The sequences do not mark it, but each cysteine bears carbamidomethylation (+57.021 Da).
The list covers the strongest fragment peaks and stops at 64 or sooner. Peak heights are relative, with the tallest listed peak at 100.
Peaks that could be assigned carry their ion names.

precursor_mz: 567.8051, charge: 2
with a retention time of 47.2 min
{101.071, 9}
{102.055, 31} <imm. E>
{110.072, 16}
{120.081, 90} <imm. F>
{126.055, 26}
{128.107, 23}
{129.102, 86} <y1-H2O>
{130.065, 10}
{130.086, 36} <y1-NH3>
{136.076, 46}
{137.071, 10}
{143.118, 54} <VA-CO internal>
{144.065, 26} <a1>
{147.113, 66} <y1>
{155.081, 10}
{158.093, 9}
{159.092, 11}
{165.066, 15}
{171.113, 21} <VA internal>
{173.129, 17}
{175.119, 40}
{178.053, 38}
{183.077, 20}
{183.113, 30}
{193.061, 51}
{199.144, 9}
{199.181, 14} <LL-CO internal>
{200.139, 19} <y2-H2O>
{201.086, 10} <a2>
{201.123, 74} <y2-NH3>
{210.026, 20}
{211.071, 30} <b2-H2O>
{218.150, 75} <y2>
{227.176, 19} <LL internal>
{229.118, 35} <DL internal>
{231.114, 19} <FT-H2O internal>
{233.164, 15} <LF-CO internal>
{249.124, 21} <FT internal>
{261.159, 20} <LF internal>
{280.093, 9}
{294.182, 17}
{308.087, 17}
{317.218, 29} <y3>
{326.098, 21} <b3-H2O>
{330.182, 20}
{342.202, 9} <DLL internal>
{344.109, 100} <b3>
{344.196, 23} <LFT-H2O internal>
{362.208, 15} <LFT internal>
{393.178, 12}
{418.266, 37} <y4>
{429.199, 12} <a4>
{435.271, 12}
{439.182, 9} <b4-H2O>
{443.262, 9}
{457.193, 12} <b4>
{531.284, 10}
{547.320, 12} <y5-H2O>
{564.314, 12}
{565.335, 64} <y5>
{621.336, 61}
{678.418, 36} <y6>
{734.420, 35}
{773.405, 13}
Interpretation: [+42.0106]-EGDLLFTVAK (0.99)
Molecular formula: C52H83N11O17; Precursor error: -1.1 ppm; Matched intensity: 64%; Source protein: Eukaryotic translation initiation factor 3 subunit I (EIF3I, Q13347); Organism: Homo sapiens; Observed mass: 1133.596 Da

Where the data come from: The sample was sourced from Homo sapiens. Conditions of this sample: material: ejaculated spermatozoa. Digestion was done with trypsin. Fragmentation method: HCD.